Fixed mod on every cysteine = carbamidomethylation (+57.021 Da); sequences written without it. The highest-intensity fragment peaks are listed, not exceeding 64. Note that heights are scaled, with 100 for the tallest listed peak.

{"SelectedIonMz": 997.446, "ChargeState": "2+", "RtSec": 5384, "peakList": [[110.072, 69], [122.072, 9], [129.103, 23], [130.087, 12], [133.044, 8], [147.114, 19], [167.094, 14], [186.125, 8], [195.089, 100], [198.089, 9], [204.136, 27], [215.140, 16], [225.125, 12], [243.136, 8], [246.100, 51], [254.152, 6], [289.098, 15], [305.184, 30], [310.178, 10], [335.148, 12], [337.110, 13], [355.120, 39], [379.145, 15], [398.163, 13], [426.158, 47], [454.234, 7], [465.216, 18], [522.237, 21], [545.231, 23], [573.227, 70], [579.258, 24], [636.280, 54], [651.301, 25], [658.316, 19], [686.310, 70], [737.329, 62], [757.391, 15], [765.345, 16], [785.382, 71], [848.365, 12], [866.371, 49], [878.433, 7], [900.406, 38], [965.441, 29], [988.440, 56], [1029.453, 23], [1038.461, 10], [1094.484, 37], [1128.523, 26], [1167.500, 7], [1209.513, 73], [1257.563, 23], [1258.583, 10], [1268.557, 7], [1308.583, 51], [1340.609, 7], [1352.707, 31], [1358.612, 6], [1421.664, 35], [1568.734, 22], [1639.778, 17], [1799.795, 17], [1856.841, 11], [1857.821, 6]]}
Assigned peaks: immonium H 110.072; y1-H2O 129.103; y1-NH3 130.087; immonium C(cam) 133.044; y1 147.114; a2 167.094; y2-H2O 186.125; b2 195.089; y2 204.136; internal GCA 289.098; y3 305.184; b3-H2O 337.110; b3 355.120; internal CAF 379.145; a4 398.163; b4 426.158; y4 465.216; y5 522.237; a5 545.231; b5 573.227; y6 579.258; y7 636.280; a6 658.316; b6 686.310; y8 737.329; a7 757.391; b15 2+ 765.345; b7 785.382; y9-H2O 848.365; y9 866.371; b8 900.406; y10 965.441; parent-H2O 2+ 988.440; b9 1029.453; y11 1094.484; b10 1128.523; y12 1209.513; b11 1257.563; y13 1308.583; b12-H2O 1340.609; b12 1358.612; y14 1421.664; y15 1568.734; y16 1639.778; y17 1799.795; y18 1856.841
Sequences that fit:
- HGCAFLVDEVQ[Deamidated]TGGGCTGK [0.99]
Calculated mass: 1992.8670 Da
Matched intensity: 86%
Backbone bonds with an ion: 18 of 18
Taxon: Homo sapiens
Order not shown by the fragments: none

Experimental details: The sample was sourced from Homo sapiens. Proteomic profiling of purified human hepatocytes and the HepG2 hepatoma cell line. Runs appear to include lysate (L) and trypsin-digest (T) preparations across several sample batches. Experimental condition: method: Q Exactive, LC-MS/MS. Enzyme used for proteolysis: trypsin. Acquired with HCD fragmentation.